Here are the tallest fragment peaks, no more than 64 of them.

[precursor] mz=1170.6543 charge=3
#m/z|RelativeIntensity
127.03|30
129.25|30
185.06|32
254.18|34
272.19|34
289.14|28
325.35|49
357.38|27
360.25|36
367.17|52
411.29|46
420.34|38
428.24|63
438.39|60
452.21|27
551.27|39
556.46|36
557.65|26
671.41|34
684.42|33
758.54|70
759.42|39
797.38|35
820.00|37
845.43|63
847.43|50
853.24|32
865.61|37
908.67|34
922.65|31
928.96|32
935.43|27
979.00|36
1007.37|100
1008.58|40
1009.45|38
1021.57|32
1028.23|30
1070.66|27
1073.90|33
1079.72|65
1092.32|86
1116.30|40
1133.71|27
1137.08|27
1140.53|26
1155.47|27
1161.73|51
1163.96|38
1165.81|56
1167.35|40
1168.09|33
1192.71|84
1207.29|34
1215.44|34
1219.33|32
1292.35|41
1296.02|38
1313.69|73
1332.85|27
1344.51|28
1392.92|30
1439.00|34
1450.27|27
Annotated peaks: 289.14 y(3) +AAK; 360.25 y(4) +A; 556.46 y(6) +PV; 671.41 y(7) +D; 758.54 y(8) +S; 845.43 y(9) +S; 1079.72 y(11) +AY; 1192.71 y(12) +L; 1028.23 y(20)^2; 1092.32 y(21)^2 +K; 185.06 b(2) +LA; 272.19 b(3) +S; 684.42 b(7); 129.25 y(1)-H2O; 357.38 a(4); 759.42 y(8)+i
Candidate: LASIALDGTDVASIKPLLK(+43.01)GPTLLAYSSDPVAAAK, probability 30%; or LASIALDGTDVASIK(+43.01)PLLKGPTLLAYSSDPVAAAK, probability 10%
Observed mass: 3508.941 Da

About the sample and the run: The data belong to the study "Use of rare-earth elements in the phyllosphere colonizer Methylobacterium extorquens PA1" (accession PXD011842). Source organism: Methylorubrum extorquens PA1. Enzyme used for proteolysis: trypsin. These are HCD spectra acquired on Orbitrap Fusion. Fragment tolerance: 0.5 m/z.